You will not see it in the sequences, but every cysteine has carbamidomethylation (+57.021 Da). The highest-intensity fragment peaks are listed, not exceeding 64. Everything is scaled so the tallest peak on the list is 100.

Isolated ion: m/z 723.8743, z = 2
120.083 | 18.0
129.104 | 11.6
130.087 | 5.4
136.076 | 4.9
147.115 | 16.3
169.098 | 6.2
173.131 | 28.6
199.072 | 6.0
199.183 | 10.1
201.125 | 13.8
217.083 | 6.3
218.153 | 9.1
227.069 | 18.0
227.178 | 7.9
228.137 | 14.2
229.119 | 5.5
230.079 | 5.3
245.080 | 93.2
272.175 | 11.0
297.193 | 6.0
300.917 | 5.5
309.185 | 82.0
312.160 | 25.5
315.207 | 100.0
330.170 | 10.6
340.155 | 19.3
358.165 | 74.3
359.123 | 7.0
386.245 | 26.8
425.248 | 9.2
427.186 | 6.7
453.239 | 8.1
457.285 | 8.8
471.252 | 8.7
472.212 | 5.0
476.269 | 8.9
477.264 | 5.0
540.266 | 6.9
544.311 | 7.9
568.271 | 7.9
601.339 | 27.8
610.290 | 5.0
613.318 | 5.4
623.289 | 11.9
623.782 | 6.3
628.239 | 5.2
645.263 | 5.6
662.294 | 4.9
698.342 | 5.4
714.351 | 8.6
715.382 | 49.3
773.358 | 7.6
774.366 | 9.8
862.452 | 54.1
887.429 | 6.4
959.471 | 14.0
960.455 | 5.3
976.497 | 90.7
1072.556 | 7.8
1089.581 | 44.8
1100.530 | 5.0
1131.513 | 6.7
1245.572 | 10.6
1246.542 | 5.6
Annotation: 147.12 is y1 +K, 218.15 is y2 +A, 315.21 is y3 +P, 386.25 is y4 +A, 457.29 is y5 +A, 544.31 is y6 +S, 601.34 is y7 +G, 715.38 is y8 +N, 862.45 is y9 +F, 976.50 is y10 +N, 1089.58 is y11 +L, 245.08 is b2 +ED, 358.17 is b3 +I, 471.25 is b4 +L, 129.10 is y1-H2O, 130.09 is y1-NH3, 201.13 is y2-NH3, 959.47 is y10-NH3, 1072.56 is y11-NH3, 227.07 is b2-H2O, 340.16 is b3-H2O, 453.24 is b4-H2O, 568.27 is b5-NH3, 714.35 is b6-H2O, 217.08 is a2, 330.17 is a3, 169.10 is int(AP), 199.18 is int(IL-CO), 227.18 is int(IL), 228.14 is int(LN), 229.12 is int(DI), 120.08 is Imm-F
First choice: EDILNFNGSAAPAK (prob. 99%)
Elemental formula: C63H99N17O22
Calculated mass: 1445.7151 Da
Precursor mass error: +13.1 ppm
Backbone bonds with an ion: 12 of 13
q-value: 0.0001
From protein: Dihydrolipoamide acetyltransferase component of pyruvate dehydrogenase complex (RAK27_16750, A0AAW9K7Y3)
Taxon: Carnobacterium maltaromaticum
Precursor neutral mass: 1445.734 Da

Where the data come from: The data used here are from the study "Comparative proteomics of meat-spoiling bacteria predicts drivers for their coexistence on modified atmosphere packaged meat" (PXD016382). Conditions of this sample: material: bacterial cells; medium: meat simulation medium; time: exponential growth phase. Enzyme: trypsin. Spectra were recorded on Q Exactive HF-X using HCD fragmentation.